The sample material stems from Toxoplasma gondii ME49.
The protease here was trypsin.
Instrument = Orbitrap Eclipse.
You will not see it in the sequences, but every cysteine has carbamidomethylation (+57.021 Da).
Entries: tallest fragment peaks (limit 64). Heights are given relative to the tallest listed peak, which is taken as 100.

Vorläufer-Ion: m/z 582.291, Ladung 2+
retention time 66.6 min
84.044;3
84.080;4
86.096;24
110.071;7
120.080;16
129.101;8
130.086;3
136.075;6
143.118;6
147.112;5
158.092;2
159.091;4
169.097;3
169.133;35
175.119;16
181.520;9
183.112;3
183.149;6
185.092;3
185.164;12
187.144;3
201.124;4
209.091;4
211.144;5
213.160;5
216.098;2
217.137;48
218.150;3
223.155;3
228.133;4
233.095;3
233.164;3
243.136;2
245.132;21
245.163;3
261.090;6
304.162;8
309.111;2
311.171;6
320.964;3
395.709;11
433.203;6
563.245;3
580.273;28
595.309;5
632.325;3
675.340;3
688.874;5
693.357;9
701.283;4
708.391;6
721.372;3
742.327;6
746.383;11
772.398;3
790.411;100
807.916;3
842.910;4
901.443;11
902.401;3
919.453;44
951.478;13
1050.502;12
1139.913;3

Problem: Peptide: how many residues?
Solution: A total of 9 residues.

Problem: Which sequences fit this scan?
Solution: LMEPIFEER
How sure: 99%

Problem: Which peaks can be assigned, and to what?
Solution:
ion	m/z
y(1)	175.119
y(2)	304.162
y(3)	433.203
y(4)	580.273
y(5)	693.357
y(6)	790.411
y(6)(2+)	395.709
y(7)	919.453
y(8)	1050.502
b(2)	245.132
y(1)-NH3	158.092
y(4)-NH3	563.245
y(5)-H2O	675.340
y(6)-H2O	772.398
y(7)-H2O	901.443
a(2)	217.137
internal PI-CO	183.149
internal PI	211.144
internal ME-CO	233.095
internal ME	261.090
Imm-E-H2O	84.044
Imm-L/I	86.096
Imm-F	120.080